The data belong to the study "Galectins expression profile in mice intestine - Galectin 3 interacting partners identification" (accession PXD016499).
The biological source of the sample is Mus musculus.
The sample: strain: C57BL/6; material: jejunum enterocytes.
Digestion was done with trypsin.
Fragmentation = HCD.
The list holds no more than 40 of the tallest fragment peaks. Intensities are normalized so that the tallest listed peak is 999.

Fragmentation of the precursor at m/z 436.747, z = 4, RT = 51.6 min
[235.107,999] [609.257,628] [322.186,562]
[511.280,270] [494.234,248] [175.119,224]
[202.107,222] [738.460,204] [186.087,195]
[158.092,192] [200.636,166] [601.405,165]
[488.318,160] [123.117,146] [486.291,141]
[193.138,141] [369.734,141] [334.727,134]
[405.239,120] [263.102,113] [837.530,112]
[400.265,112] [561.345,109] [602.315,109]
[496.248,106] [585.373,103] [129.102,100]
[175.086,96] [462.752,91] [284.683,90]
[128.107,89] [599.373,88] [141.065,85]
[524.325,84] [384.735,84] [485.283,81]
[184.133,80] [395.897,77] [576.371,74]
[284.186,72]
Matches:
1. [-17.0265]-QGGLGPVNIPLISDPKR: weak, 60%
2. something unlisted: weak, 40%
Assignments:
  175.119 y1
  400.265 y3
  200.636 y3++
  602.315 y5
  158.092 y1-NH3
  141.065 a2
Probably co-isolated: NAGQVVHLTLVR [z=3] - b2 186.087, y4 488.318, y5 601.405, y6 738.460, y7 837.530